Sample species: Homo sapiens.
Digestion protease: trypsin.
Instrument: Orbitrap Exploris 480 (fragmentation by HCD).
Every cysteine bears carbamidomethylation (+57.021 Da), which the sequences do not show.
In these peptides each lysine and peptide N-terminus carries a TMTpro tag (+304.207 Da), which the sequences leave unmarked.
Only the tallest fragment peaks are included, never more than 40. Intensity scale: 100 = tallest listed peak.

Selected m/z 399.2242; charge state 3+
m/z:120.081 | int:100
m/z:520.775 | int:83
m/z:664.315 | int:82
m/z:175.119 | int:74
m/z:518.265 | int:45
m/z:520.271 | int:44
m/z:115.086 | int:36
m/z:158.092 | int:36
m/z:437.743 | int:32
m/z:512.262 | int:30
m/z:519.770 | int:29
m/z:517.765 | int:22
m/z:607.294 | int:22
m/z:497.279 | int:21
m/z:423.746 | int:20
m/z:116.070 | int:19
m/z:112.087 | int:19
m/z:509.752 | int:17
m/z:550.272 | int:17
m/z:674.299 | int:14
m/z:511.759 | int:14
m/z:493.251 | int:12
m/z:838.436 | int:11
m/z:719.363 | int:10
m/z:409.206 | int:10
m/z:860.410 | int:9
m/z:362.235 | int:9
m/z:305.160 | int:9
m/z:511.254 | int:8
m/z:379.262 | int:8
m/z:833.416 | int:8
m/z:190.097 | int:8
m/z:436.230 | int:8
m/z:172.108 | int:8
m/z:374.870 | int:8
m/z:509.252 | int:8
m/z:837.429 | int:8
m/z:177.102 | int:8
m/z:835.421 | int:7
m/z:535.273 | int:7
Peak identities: y1 +R at 175.119, y4 +GGF at 436.230, y5 +G at 493.251, y6 +G at 550.272, y7 +G at 607.294, y8 +G at 664.315, b1 +G at 362.235, b8^2 at 437.743, y1-NH3 at 158.092, y2-NH3 at 305.160, y9-NH3^2 at 409.206, imm. R-NH3 at 112.087, imm. F at 120.081
Ranking:
* GR(+14.02)GGGGGGFR [very likely]
Elemental formula: C44[13C]7H83N17[15N]2O14
Calculated monoisotopic mass: 1194.6542 Da
Share of listed intensity explained: 46%
Backbone bonds with an ion: 8 of 9
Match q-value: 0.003